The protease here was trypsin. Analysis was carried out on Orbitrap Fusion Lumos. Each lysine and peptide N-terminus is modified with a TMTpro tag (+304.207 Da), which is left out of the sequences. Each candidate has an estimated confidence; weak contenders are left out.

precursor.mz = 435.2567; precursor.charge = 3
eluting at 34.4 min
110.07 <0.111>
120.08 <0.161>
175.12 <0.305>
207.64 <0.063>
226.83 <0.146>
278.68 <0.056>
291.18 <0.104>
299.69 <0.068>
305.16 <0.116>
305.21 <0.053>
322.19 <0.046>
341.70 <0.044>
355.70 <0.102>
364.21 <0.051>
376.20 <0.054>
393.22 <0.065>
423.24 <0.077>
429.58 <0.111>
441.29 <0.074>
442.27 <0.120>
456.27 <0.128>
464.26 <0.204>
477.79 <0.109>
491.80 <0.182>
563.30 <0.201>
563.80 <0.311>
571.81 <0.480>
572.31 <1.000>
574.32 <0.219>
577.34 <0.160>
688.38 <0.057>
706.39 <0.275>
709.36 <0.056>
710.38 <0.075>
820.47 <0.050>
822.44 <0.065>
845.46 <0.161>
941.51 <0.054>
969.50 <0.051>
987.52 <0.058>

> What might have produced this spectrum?
1. HREIAAFR: 99%

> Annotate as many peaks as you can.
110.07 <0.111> imm. H
120.08 <0.161> imm. F
175.12 <0.305> y1
207.64 <0.063> unassigned
226.83 <0.146> unassigned
278.68 <0.056> unassigned
291.18 <0.104> b2-NH3 2+
299.69 <0.068> b2 2+
305.16 <0.116> y2-NH3
305.21 <0.053> tag ion
322.19 <0.046> y2
341.70 <0.044> unassigned
355.70 <0.102> b3-NH3 2+
364.21 <0.051> b3 2+
376.20 <0.054> y3-NH3
393.22 <0.065> y3
423.24 <0.077> y7-NH3 2+
429.58 <0.111> precursor-NH3 3+
441.29 <0.074> unassigned
442.27 <0.120> b1
456.27 <0.128> b5 2+
464.26 <0.204> y4
477.79 <0.109> unassigned
491.80 <0.182> unassigned
563.30 <0.201> unassigned
563.80 <0.311> unassigned
571.81 <0.480> unassigned
572.31 <1.000> unassigned
574.32 <0.219> unassigned
577.34 <0.160> y5
688.38 <0.057> y6-H2O
706.39 <0.275> y6
709.36 <0.056> unassigned
710.38 <0.075> unassigned
820.47 <0.050> unassigned
822.44 <0.065> unassigned
845.46 <0.161> y7-NH3
941.51 <0.054> unassigned
969.50 <0.051> unassigned
987.52 <0.058> unassigned

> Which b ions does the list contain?
b1, b2, b3 and b5.